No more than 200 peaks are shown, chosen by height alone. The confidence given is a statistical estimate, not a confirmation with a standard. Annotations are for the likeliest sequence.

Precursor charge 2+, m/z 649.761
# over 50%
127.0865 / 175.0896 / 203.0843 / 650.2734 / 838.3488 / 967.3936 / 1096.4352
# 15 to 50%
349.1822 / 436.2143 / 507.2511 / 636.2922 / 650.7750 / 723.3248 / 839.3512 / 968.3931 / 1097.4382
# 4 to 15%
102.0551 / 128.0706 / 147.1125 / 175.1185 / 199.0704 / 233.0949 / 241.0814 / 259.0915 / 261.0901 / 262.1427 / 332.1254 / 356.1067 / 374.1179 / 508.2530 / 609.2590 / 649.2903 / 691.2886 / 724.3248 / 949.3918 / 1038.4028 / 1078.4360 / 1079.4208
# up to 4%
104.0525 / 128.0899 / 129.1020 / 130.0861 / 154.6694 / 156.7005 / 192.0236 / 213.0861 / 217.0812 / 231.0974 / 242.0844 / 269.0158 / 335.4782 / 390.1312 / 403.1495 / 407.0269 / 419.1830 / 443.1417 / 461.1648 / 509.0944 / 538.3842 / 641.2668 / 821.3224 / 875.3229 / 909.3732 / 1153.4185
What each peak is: 175.1185 is y1, 349.1822 is y3, 436.2143 is y4, 507.2511 is y5, 636.2922 is y6, 723.3248 is y7, 838.3488 is y8, 967.3936 is y9, 1096.4352 is y10, 203.0843 is b2, 332.1254 is b3, 461.1648 is b4, 419.1830 is y4-NH3, 821.3224 is y8-NH3, 949.3918 is y9-H2O, 175.0896 is a2, 199.0704 is int. SE-H2O, 217.0812 is int. SE, 231.0974 is int. EE-CO, 233.0949 is int. ME-CO, 241.0814 is int. EE-H2O, 259.0915 is int. EE, 261.0901 is int. ME, 356.1067 is int. EED-H2O, 374.1179 is int. EED, 390.1312 is int. MEE, 102.0551 is immonium E, 104.0525 is immonium M, 242.0844 is int. EE-H2O isotope, 508.2530 is y5 isotope, 724.3248 is y7 isotope, 839.3512 is y8 isotope, 968.3931 is y9 isotope, 1097.4382 is y10 isotope
Peptide: AMEEDSEASSSR (99%)
Monoisotopic mass: 1297.5092 Da | Cleavages seen: 9 of 11 | From protein: Ubiquitin-protein ligase E3A (UBE3A, Q05086) | Residues: 202-213 | Taxon: Homo sapiens

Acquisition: organism=Homo sapiens. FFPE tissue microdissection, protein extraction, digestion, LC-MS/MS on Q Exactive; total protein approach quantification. The sample: material: colorectal tissue, microdissected cells (FFPE); clinical group: adenoma. Fragmentation type: HCD.